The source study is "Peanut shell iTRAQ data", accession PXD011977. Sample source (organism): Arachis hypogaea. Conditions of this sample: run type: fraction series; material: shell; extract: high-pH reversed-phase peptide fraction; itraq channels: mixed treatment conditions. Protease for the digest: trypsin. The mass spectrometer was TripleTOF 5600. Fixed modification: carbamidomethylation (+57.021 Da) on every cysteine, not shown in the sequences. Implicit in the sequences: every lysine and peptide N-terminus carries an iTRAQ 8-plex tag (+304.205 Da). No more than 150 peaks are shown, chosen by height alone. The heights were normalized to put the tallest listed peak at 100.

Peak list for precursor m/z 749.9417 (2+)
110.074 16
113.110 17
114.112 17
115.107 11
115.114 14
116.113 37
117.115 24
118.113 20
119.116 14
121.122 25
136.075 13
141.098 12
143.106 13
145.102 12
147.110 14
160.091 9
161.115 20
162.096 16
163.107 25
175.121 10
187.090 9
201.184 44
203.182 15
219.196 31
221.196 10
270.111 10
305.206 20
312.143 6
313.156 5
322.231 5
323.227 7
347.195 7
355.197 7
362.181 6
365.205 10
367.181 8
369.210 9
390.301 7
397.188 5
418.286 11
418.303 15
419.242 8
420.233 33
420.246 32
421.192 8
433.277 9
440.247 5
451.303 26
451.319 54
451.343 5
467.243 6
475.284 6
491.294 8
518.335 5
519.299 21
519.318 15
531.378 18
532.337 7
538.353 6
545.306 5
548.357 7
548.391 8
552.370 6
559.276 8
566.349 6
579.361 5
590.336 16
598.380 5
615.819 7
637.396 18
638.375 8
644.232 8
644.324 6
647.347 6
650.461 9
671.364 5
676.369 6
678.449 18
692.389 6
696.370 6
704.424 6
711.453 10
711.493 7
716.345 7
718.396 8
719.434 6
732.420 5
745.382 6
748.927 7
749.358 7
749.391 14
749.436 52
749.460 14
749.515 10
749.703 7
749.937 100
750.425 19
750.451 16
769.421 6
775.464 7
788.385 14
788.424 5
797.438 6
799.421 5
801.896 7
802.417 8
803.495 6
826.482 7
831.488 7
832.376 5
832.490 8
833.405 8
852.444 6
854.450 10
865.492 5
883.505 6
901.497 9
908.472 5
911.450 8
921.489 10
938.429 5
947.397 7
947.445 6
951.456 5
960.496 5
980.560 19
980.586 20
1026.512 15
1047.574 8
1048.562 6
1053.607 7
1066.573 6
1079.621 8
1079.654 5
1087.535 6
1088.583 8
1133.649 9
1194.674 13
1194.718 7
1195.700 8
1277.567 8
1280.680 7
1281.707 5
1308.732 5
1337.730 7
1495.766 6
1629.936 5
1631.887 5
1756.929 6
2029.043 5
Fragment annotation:
451.32  y1 +K
598.38  y2 +F
711.45  y3 +I
826.48  y4 +D
883.51  y5 +G
980.56  y6 +P
1079.62  y7 +V
420.25  b1 +D
519.30  b2 +V
901.50  b6
1048.56  b7 +F
865.49  y5-H2O
749.94  precursor 2+
113.11  tag reporter
114.11  tag reporter
115.11  tag reporter
115.11  tag reporter
116.11  tag reporter
117.12  tag reporter
118.11  tag reporter
119.12  tag reporter
121.12  tag reporter
Rank 1: DVPGDIFK
Assignment confidence: probable
PTMs: only the fixed ones | Elemental formula: C55[13C]14H111N15[15N]2O19 | Theoretical neutral mass: 1497.8653 Da | Mass error: +2.4 ppm | Explained intensity: 27% | Bonds covered: 7 of 7 | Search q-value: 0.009 | Order not shown by the fragments: none